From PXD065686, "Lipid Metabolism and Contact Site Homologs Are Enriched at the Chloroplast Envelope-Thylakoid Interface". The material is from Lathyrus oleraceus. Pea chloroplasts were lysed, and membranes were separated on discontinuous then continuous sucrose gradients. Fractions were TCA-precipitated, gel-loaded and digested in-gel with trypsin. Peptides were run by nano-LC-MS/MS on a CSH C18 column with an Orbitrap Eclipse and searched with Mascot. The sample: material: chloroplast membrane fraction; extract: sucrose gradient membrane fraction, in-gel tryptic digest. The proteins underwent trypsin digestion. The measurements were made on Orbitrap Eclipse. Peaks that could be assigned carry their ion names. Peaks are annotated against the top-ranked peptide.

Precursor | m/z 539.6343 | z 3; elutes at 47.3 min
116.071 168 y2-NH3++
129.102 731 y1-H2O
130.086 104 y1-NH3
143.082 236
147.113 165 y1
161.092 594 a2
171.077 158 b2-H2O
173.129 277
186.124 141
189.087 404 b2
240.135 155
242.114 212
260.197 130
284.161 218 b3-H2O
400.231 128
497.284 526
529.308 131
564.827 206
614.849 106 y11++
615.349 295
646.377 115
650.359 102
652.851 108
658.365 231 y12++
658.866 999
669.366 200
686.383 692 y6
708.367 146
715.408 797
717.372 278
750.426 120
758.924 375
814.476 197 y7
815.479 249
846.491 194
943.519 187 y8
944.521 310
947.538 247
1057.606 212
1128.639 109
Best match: TSLSTALEKPLNNTK
Probability: 0.99
Chemical formula: C69H121N19O25
Theoretical neutral mass: 1615.8781 Da
Error: +1.8 ppm
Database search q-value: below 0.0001
Protein match: DUF1995 domain-containing protein (KIW84_057013, A0A9D4X4Q5)
Location: 89-103
Protein's organism: Pisum sativum
Neutral mass: 1615.881 Da